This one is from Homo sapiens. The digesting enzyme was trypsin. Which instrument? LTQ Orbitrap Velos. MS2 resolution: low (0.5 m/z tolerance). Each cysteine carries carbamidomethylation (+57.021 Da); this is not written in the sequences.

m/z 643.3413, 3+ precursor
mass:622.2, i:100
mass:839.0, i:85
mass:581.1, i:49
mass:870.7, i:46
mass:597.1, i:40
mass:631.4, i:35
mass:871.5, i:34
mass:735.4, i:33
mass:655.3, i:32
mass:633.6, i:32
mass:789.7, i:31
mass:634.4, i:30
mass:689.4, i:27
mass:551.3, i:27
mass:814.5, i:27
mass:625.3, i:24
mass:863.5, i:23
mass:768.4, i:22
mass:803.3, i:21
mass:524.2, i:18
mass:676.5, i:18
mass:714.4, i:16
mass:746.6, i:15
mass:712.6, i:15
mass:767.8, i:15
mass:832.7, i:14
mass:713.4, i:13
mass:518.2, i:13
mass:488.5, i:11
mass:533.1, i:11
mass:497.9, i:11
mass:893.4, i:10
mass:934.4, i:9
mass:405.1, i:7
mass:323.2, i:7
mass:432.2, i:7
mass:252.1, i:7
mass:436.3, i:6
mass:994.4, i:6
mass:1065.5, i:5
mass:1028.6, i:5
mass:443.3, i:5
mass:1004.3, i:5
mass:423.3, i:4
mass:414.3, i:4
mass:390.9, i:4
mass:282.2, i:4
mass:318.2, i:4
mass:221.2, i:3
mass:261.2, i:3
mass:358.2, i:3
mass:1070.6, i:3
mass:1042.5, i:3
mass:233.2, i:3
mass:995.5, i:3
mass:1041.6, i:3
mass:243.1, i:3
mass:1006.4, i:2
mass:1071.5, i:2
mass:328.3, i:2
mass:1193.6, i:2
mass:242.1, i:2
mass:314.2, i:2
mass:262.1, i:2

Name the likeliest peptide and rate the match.
CDR(+6)VDQLTAQLADLAAR(+6)
Match probability: 0.99

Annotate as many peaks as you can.
- 252.1: y2
- 323.2: y3
- 423.3: y8-H2O++
- 432.2: y8++
- 436.3: y4
- 497.9: b8++
- 518.2: y10++
- 524.2: b9-H2O++
- 533.1: b9++ or y5-H2O
- 551.3: y5
- 597.1: b10++
- 622.2: y6
- 689.4: b12++
- 735.4: y7
- 803.3: b14++
- 839.0: b15++
- 863.5: y8
- 893.4: b7
- 934.4: y9
- 994.4: b8
- 995.5: b8 13C
- 1065.5: b9
- 1193.6: b10

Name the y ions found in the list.
y2, y3, y4, y5, y6, y7, y8, y9 and y10.